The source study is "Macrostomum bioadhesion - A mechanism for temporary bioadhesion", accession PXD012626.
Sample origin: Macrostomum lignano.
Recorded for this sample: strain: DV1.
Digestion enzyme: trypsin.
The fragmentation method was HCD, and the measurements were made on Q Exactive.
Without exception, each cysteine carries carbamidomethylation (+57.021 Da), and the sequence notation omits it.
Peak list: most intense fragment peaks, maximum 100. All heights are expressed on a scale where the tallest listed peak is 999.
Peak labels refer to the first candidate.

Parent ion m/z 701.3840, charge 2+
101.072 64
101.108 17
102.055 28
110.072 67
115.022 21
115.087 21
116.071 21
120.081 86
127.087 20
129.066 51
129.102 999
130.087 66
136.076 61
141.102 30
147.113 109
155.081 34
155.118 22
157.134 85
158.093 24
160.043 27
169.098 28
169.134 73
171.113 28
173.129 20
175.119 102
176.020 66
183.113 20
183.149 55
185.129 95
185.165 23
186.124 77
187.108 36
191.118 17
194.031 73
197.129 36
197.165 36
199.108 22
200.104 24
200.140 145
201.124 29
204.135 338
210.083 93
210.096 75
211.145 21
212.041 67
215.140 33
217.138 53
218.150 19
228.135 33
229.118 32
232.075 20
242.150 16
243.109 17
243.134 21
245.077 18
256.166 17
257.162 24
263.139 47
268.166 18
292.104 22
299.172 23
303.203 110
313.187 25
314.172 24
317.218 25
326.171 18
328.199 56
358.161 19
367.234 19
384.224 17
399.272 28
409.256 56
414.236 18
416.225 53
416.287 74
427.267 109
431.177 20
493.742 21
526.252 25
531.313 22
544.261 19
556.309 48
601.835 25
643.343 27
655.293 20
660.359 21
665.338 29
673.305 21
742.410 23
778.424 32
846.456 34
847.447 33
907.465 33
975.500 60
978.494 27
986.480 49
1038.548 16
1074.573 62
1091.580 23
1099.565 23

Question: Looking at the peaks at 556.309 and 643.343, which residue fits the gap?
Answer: The spacing comes out at 87.034. That corresponds to serine (S), residue mass 87.032.

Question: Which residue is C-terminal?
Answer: Lysine, written K.

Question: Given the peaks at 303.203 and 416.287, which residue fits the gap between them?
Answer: The step is 113.084; leucine or isoleucine (L/I) has residue mass 113.084 and matches it.

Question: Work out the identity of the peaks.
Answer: 129.102 = y1-H2O+; 204.135 = y2+; 303.203 = y3+; 147.113 = y1+; 427.267 = b5+; 186.124 = y2-H2O+; 416.287 = y4+; 130.087 = y1-NH3+; 101.072 = a2+; 1074.573 = y10+; 975.500 = y9+; 328.199 = b4+; 409.256 = b5-H2O+; 129.066 = b2+; 986.480 = b10+; 556.309 = b6+; 187.108 = y2-NH3+; 846.456 = y8+; 399.272 = a5+; 102.055 = immonium E; 643.343 = b7+; 601.835 = y11++; 200.104 = b3+; 257.162 = internal GAK; 742.410 = b8+; 1099.565 = b11+; 531.313 = y5+; 660.359 = y6+; 493.742 = b10++; 431.177 = internal SVED; 358.161 = internal EDL; 101.108 = immonium K

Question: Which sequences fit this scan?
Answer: AGAKVESVEDLVGK (very high, 99%)

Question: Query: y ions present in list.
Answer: y1, y2, y3, y4, y5, y6, y8, y9, y10 and y11.